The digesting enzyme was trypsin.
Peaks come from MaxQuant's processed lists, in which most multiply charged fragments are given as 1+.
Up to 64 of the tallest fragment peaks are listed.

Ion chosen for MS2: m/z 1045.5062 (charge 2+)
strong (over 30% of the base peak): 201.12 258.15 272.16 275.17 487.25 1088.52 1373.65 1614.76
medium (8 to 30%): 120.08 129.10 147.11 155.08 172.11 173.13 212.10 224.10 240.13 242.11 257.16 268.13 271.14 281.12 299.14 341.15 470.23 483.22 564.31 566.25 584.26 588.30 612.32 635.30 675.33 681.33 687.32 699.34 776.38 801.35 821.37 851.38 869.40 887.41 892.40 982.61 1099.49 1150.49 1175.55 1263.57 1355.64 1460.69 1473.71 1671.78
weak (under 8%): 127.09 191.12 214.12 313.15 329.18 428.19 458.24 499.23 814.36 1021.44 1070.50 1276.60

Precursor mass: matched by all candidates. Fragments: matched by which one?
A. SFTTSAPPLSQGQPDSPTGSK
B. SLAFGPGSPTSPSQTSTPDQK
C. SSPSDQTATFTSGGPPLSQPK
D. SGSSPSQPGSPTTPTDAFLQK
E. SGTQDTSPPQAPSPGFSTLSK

It's B: SLAFGPGSPTSPSQTSTPDQK.

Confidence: very strong
Peak assignments: 120.08 -> imm F | 127.09 -> int(GP-CO) | 129.10 -> y1-H2O+ | 147.11 -> y1+ | 155.08 -> int(GP) | 173.13 -> a2+ | 201.12 -> b2+ | 212.10 -> int(GPG) | 224.10 -> int(PGS-H2O) | 242.11 -> int(PGS) | 257.16 -> y2-H2O+ | 258.15 -> y2-NH3+ | 272.16 -> b3+ | 275.17 -> y2+ | 299.14 -> int(GPGS) | 313.15 -> int(PSQ) | 341.15 -> int(PDQ) | 458.24 -> b5-H2O+ | 470.23 -> y4-NH3+ | 487.25 -> y4+ | 588.30 -> y5+ | 612.32 -> b7-H2O+ | 675.33 -> y6+ | 687.32 -> y13++ | 699.34 -> b8-H2O+ | 776.38 -> y7+ | 887.41 -> y8-NH3+ | 1070.50 -> y10-H2O+ | 1088.52 -> y10+ | 1175.55 -> y11+ | 1276.60 -> y12+ | 1355.64 -> y13-H2O+ | 1373.65 -> y13+ | 1460.69 -> y14+ | 1614.76 -> y16+ | 1671.78 -> y17+